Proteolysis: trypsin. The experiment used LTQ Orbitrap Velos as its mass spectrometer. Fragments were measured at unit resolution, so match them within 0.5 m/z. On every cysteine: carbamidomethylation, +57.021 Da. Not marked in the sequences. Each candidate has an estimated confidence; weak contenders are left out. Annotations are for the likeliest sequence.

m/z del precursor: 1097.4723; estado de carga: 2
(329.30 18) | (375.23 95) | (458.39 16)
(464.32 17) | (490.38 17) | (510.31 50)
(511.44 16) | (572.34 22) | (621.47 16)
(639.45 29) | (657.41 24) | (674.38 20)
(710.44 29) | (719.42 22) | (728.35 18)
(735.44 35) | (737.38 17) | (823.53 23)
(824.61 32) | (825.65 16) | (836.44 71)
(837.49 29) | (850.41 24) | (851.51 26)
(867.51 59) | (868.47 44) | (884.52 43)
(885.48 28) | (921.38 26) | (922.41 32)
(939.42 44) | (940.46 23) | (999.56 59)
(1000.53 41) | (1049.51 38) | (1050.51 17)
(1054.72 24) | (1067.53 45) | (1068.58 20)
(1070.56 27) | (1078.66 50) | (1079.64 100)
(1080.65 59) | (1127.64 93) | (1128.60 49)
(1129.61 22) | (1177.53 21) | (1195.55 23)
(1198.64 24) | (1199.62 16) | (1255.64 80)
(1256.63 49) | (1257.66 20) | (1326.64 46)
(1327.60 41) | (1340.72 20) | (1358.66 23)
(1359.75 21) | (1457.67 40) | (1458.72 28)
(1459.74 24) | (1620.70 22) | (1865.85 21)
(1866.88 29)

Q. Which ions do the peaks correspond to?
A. y3 at 329.30, y4 at 458.39, y5 at 572.34, b7-H2O at 719.42, y6 at 735.44, b7 at 737.38, y7 at 836.44, y7 M+1 at 837.49, b8-H2O at 850.41, b8-NH3 at 851.51, b9-H2O at 921.38, b9-NH3 at 922.41, b9 at 939.42, b9 M+1 at 940.46, y8 at 999.56, y8 M+1 at 1000.53, b11-H2O at 1049.51, b11 at 1067.53, b11 M+1 at 1068.58, y9 at 1070.56, y10 at 1127.64, y10 M+1 at 1128.60, b13-H2O at 1177.53, b13 at 1195.55, y11 at 1198.64, y11 M+1 at 1199.62, y12 at 1255.64, y12 M+1 at 1256.63, y13 at 1326.64, y13 M+1 at 1327.60, b14-H2O at 1340.72, b14 at 1358.66, b14 M+1 at 1359.75, y14 at 1457.67, y14 M+1 at 1458.72, y15 at 1620.70, b18 at 1865.85, b18 M+1 at 1866.88

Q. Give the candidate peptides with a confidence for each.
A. DTQTGAYMAGAGAYTYNEPGR
Estimated confidence: high

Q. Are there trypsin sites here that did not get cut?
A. None.